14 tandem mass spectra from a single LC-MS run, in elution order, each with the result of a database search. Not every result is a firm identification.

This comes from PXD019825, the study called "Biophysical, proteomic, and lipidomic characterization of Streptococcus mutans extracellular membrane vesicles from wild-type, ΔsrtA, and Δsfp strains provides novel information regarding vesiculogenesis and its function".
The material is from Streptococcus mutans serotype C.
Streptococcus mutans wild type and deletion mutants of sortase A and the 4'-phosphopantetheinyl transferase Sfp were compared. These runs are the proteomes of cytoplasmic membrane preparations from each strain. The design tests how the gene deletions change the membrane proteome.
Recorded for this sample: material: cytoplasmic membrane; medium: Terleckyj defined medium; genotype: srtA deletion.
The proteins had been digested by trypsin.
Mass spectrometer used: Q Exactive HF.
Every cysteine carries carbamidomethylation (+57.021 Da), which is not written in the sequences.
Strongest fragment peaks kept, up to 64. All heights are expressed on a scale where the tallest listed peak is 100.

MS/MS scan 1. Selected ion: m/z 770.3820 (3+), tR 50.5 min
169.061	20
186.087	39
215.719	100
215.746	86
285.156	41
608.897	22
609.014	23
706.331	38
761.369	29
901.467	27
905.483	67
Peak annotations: y8 (905.483), b2 +AN (186.087), b3 +V (285.156), b10 (901.467), b2-NH3 (169.061)
What it could be:
- ANVVKGGSMGMQNETLSNITEK isolated at M+1 (confidence 0.60)

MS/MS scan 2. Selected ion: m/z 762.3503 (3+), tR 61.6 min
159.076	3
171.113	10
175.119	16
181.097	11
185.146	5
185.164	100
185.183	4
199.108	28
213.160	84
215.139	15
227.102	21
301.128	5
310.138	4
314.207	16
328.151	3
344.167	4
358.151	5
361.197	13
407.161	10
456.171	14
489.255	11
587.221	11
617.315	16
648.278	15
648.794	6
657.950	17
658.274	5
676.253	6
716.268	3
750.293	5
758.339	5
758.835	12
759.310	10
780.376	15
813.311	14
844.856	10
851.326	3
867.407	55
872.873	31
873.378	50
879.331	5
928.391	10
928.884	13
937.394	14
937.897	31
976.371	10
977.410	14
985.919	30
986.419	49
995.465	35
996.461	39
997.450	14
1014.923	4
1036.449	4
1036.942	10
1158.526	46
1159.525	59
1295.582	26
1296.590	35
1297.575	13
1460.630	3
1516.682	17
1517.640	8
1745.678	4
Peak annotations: y1 +R (175.119), y2 +W (361.197), y3 +Q (489.255), y4 +Q (617.315), y5 +Y (780.376), y6 +S (867.407), y7 +Q(+0.98) (996.461), y8 +Y (1159.525), y9 +H (1296.590), y9^2+ (648.794), y11 +GY (1516.682), y11^2+ (758.835), y13^2+ +GD (844.856), y14^2+ +G (873.378), y15^2+ +E (937.897), y16^2+ +P (986.419), y16^3+ (657.950), y17^2+ +T (1036.942), b2 +VL (213.160), b3 +T (314.207), y2-NH3 (344.167), y15-H2O^2+ (928.884), y16-H2O^2+ (977.410), a2 (185.164), internal TP-CO (171.113), internal TP-H2O (181.097), internal TP (199.108), internal LT (215.139), internal PE (227.102), internal YH (301.128), internal TPE-H2O (310.138), internal TPE (328.151), internal GYH (358.151), internal PEGGD (456.171)
What it could be:
- VLTPEGGDGYHYQ(+0.98)SYQQWR (confidence 0.98)
Molecular formula: C103H141N27O33; Intensity explained: 69%; Taxon: Streptococcus mutans; Order not shown by the fragments: V1-L2, G7-D8, G9-Y10

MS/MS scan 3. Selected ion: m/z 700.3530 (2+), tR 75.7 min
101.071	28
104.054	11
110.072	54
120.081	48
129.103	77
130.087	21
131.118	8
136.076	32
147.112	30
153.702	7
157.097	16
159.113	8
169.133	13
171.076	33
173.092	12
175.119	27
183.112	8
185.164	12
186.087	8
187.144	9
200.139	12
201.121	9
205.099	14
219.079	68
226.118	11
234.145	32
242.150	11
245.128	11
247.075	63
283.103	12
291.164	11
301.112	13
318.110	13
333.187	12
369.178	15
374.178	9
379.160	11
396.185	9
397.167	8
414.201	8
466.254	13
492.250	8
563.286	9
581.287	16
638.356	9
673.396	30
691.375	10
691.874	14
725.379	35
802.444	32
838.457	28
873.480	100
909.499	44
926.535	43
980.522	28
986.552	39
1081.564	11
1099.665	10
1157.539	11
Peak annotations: y1 +K (147.112), y2 +S (234.145), y6 (638.356), y7 +S (725.379), y8 +L (838.457), y9 +A (909.499), y10 +A (980.522), b2 +DM (247.075), b3 +A (318.110), y1-H2O (129.103), y1-NH3 (130.087), a2 (219.079), internal SGYA (379.160), imm M (104.054), imm Y (136.076)
What it could be:
- DMATAALSGYAISK isolated at M+1 (confidence 0.99)
Molecular formula: C60H99N15O21S; Intensity explained: 38%; Taxon: Streptococcus mutans; Order not shown by the fragments: D1-M2, G9-I12

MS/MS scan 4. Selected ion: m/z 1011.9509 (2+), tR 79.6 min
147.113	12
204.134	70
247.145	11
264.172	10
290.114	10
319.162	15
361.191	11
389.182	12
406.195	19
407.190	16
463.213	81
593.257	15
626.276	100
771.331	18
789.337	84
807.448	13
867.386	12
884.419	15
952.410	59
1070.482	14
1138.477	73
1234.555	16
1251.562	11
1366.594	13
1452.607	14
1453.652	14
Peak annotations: y1 +K (147.113), y2 +G (204.134), y3 +D (319.162), y4 +S (406.195), y5 +G (463.213), y6 +Y (626.276), y7 +Y (789.337), y8 +Y (952.410), y9 +W (1138.477), y10 +I (1251.562), b3 +KYD (407.190), b6 +YSN (771.331), b7 +I (884.419), b8 +W (1070.482), y10-NH3 (1234.555), b3-H2O (389.182), b7-NH3 (867.386), a2 (264.172)
What it could be:
- KYDYSNIWYYYGSDGK isolated at M+1 (confidence 0.99)
Molecular formula: C96H124N20O29; Intensity explained: 86%; Order not shown by the fragments: K1-D3, Y4-N6

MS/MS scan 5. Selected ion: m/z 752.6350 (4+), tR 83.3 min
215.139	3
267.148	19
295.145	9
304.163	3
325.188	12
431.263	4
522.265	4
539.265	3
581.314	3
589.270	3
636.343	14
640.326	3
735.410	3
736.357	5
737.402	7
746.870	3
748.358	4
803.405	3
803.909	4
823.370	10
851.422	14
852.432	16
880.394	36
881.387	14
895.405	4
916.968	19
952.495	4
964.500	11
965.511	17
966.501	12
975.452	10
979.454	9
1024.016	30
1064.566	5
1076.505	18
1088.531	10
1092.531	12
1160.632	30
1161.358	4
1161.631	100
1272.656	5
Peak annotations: y8 (823.370), y9 +G (880.394), y10 +V (979.454), y11 +P (1076.505), b15^2+ (746.870), b16^2+ +I (803.405), b19^2+ +VAG (916.968), b20^2+ +V (966.501), b22^2+ +PV (1064.566), b16^2+ isotope (803.909)
What it could be:
- AALKSGLVESGDNIVIVAGVPVGSGGTNTMR with a calcium ion in place of two protons (+37.947 Da) (unlocalised) (confidence 0.40)

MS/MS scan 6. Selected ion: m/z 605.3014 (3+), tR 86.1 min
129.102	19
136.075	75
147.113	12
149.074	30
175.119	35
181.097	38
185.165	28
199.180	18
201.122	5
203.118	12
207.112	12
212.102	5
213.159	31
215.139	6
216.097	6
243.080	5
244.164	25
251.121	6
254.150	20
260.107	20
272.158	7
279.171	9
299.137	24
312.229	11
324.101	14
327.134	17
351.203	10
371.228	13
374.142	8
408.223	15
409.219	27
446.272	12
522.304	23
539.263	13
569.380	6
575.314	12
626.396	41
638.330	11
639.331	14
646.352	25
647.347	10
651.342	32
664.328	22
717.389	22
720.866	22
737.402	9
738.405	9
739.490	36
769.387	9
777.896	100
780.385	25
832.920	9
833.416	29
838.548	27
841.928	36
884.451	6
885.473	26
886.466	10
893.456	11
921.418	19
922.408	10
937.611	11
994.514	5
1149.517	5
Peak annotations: no ion series assigned
What it could be: no confident match

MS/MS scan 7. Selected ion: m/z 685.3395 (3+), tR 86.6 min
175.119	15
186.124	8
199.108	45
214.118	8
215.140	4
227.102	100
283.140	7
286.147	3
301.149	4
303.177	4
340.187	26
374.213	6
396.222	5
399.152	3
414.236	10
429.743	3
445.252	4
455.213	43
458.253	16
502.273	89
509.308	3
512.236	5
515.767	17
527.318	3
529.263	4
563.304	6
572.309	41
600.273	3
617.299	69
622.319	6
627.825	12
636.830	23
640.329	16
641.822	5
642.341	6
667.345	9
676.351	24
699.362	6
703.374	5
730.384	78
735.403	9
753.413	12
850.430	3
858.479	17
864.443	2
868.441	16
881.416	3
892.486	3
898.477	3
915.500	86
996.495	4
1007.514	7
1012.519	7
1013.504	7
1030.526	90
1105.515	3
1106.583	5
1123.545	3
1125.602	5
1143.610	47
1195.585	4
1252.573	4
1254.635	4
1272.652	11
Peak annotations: no ion series assigned
What it could be: unknown

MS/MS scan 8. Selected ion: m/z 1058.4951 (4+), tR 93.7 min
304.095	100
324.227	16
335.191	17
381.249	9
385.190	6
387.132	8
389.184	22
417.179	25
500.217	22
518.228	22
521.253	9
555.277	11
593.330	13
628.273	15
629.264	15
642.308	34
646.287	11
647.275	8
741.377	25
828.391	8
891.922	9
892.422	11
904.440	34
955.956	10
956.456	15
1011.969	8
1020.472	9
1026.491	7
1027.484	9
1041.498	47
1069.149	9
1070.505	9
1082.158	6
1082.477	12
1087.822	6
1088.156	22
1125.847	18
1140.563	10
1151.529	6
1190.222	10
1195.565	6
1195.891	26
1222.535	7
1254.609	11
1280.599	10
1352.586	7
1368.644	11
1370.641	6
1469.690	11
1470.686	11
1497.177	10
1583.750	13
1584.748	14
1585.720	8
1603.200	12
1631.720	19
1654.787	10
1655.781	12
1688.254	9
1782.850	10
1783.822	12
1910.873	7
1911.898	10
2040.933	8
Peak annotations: y3 +STK (335.191), y5 +GY (555.277), y6 +S (642.308), y7 +V (741.377), y8 +Y (904.440), y9 +H (1041.498), y9^2+ (521.253), y10 +V (1140.563), y11 +N (1254.609), y12 +N (1368.644), y13 +T (1469.690), y14 +N (1583.750), y15 +A (1654.787), y17 +GA (1782.850), y17^2+ (891.922), y19 +GA (1910.873), y19^2+ (955.956), y20^2+ +E (1020.472), y22^2+ +YV (1151.529), y28^2+ (1497.177), y30^2+ +PD (1603.200), y30^3+ (1069.149), y31^2+ +G (1631.720), y31^3+ (1088.156), y32^2+ +L (1688.254), y32^3+ (1125.847), y34^3+ +PI (1195.891), b3 +DMG (304.095), b4 +L (417.179), b5 +T (518.228), b6 +Q (646.287), y20-NH3^2+ (1011.969), b5-H2O (500.217), b6-H2O (628.273), b6-NH3 (629.264), a4 (389.184), internal PIL (324.227), internal PILG (381.249), internal PILGPD (593.330), y17^2+ isotope (892.422), y19^2+ isotope (956.456), y13 isotope (1470.686), y14 isotope (1584.748), y15 isotope (1655.781)
What it could be:
- DMGLTQPILGPDGFN(+0.98)DEKYVEGAGAANTNNVHYVSGYSTK (confidence 0.35)
- DMGLTQPILGPDGFNDEKYVEGAGAAN(+0.98)TNNVHYVSGYSTK (confidence 0.30)
- DMGLTQPILGPDGFNDEKYVEGAGAANTN(+0.98)NVHYVSGYSTK (confidence 0.05)

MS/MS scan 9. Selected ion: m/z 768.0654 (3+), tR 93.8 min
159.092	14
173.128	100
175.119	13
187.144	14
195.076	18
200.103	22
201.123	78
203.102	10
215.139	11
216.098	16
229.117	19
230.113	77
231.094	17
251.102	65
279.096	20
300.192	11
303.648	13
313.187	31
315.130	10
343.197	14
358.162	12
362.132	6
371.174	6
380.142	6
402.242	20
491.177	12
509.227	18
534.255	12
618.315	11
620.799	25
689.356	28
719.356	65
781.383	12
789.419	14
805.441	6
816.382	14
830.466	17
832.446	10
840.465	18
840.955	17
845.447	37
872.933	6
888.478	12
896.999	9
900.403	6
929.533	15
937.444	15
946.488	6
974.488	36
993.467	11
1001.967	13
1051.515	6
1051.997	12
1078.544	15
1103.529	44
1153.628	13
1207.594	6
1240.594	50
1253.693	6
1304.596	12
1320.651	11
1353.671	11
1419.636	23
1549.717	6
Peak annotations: y4 (509.227), y6 +PI (719.356), y7 +L (832.446), y8 +N (946.488), y11 +GWD (1304.596), y12 +N(+0.98) (1419.636), b2 +TQ (230.113), b3 +I (343.197), b16^2+ (896.999), y2-NH3 (201.123), b16-NH3^2+ (888.478), internal QIA (313.187), internal PIC (371.174), imm W (159.092)
What it could be:
- TQIAQIVKN(+0.98)GWDNLPICMAK isolated at M+1 (confidence 0.80)

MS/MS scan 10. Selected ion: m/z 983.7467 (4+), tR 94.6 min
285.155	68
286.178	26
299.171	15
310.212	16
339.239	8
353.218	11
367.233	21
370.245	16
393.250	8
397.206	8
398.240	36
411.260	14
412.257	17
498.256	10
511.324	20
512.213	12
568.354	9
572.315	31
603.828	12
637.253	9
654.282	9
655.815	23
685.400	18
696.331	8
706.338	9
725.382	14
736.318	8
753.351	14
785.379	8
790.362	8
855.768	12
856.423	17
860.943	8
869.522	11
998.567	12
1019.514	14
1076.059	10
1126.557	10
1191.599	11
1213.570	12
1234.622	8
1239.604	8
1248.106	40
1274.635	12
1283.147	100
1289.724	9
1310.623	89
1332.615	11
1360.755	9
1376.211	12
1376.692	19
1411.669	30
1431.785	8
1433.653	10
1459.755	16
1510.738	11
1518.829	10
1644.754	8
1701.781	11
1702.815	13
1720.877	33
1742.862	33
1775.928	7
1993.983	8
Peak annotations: no ion series assigned
What it could be: none found

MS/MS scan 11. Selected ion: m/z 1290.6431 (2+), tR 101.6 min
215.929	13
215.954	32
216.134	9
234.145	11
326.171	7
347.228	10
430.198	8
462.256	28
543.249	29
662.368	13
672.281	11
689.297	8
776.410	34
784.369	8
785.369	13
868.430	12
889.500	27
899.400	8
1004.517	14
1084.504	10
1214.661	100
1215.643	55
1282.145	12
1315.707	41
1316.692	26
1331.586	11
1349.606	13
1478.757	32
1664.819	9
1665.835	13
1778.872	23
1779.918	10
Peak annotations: no ion series assigned
What it could be: none found

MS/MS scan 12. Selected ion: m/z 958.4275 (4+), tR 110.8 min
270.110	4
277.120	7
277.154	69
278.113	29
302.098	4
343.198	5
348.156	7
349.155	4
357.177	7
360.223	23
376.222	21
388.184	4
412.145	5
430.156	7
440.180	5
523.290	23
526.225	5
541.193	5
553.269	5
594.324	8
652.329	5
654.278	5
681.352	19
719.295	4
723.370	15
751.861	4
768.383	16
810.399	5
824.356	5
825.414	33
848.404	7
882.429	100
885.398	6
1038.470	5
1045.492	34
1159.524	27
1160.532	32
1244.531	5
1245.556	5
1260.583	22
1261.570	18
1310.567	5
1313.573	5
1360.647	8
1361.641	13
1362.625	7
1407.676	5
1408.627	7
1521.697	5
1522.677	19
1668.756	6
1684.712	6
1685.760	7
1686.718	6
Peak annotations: y3 +NVK (360.223), y5 +AY (594.324), y6 +S (681.352), y7 +S (768.383), y8 +G (825.414), y9 +G (882.429), y10 +Y (1045.492), y11 +N(+0.98) (1160.532), y12 +T (1261.570), y13 +F (1408.627), y14 +N (1522.677), y15 +Y (1685.760), b2 +YL (277.154), b3 +V (376.222), b4 +F (523.290), b5 +E (652.329), b6 +A (723.370), b7 +S (810.399), y3-NH3 (343.198), y12-NH3 (1244.531), internal FE (277.120), internal NY (278.113), internal GED (302.098), internal FEA (348.156), internal DQI (357.177), internal QGED (430.156), internal YNFT (526.225)
What it could be:
- YLVFEASTGTENYQGEDQIYNFTN(+0.98)YGGSSAYNVK (confidence 0.55)
- YLVFEASTGTENYQGEDQIYN(+0.98)FTNYGGSSAYNVK (confidence 0.15)
- YLVFEASTGTEN(+0.98)YQGEDQIYNFTNYGGSSAYNVK (confidence 0.15)
Taxon: Streptococcus mutans

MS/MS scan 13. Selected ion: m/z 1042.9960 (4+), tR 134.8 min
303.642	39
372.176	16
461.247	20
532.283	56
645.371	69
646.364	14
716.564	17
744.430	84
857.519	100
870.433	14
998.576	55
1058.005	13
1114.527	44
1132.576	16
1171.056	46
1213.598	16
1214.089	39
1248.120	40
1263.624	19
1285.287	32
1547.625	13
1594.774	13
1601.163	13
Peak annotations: y4 (461.247), y5 +A (532.283), y6 +I (645.371), y7 +V (744.430), y8 +I (857.519), y16^2+ (870.433), y19^2+ +EMD (1058.005), y20^2+ +I (1114.527), y21^2+ +L (1171.056)
What it could be:
- GAGMGGGNDEREQTLNQLLIEMDGFEGNENIIVIAATNR and a sodium ion in place of a proton (+21.982 Da), position not fixed by the fragments (confidence 0.40)

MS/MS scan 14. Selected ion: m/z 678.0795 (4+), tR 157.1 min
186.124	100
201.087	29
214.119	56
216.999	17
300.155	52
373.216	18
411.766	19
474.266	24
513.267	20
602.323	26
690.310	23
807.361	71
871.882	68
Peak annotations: y3 +TPR (373.216), y4 +T (474.266), y5 +Q (602.323), y12^2+ (690.310), y14^2+ +SF (807.361), y15^2+ +E (871.882), b2 +NV (214.119), b5 +AEV (513.267), a2 (186.124), internal AE (201.087), internal VAE (300.155)
What it could be:
- NVAEVLDILESFGYETSAFQTTPR, carrying a sodium ion in place of a proton (+21.982 Da) at an undetermined site (confidence 0.40)